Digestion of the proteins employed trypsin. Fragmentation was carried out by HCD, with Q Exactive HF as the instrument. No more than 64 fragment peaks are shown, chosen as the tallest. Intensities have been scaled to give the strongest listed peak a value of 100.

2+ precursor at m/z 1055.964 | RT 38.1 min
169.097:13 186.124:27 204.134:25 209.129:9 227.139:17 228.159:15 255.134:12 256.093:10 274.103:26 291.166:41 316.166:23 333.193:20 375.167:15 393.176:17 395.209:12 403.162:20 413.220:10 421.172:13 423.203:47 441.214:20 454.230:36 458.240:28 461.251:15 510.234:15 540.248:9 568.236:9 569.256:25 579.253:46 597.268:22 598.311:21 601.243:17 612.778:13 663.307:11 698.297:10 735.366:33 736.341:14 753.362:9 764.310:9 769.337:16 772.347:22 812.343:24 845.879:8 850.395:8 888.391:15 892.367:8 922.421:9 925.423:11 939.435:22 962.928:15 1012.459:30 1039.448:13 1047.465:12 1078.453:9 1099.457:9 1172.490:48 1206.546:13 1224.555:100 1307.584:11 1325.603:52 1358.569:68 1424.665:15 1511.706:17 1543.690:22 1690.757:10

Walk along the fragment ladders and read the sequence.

The precursor, m/z 1055.964 with charge state 2+, has neutral mass 2109.913 Da.

Here is the y series, read from the C-terminus and starting from water plus a proton (19.018):
y2 204.134: +185.116 = a mass that would fit G + K
y3 291.166: +87.032 = S
y4 454.230: +163.064 = Y
y5 569.256: +115.026 = D
y6 698.297: +129.041 = E
y7 812.343: +114.046 = N
y8 925.423: +113.080 = L/I
y9 1012.459: +87.036 = S
y10 1172.490: +160.031 = C(+57.02)
y11 1358.569: +186.079 = W
y12 1543.690: +185.121 = K(+57.02)
y13 1690.757: +147.067 = F
From the final y ion to the full peptide (MH+): 420.16 = an unresolved gap

With a proton (1.007) as the starting point, the b ladder from the N-terminus reads:
b? 274.103: +273.096 = a mass that would fit C(+57.02) + L/I, or S + W
b? 421.172: +147.069 = F
b? 568.236: +147.064 = F
b? 753.362: +185.126 = K(+57.02)
b? 939.435: +186.073 = W
b? 1099.457: +160.022 = C(+57.02)

These singly charged ions give only part of the sequence: [273.096]FFK(+57.02)WC(+57.02)SLNEDYS[185.116]. Each L may be isoleucine.

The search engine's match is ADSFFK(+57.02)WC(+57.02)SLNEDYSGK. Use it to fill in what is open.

ADS accounts for the 273.096 gap (calc. 273.096).
GK accounts for the 185.116 gap (calc. 185.116).
Its calculated mass is 2109.910 Da, and the precursor gives 2109.913.

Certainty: 90%
Peak identities: 186.124: y2-18, 204.134: y2, 256.093: b3-18, 274.103: b3, 291.166: y3, 333.193: int. FK(+57.02), 393.176: a4, 403.162: b4-18, 421.172: b4, 454.230: y4, 540.248: a5, 568.236: b5, 569.256: y5, 698.297: y6, 753.362: b6, 772.347: y12(2+), 812.343: y7, 845.879: y13(2+), 925.423: y8, 939.435: b7, 962.928: y15(2+), 1012.459: y9, 1099.457: b8, 1172.490: y10, 1358.569: y11, 1543.690: y12, 1690.757: y13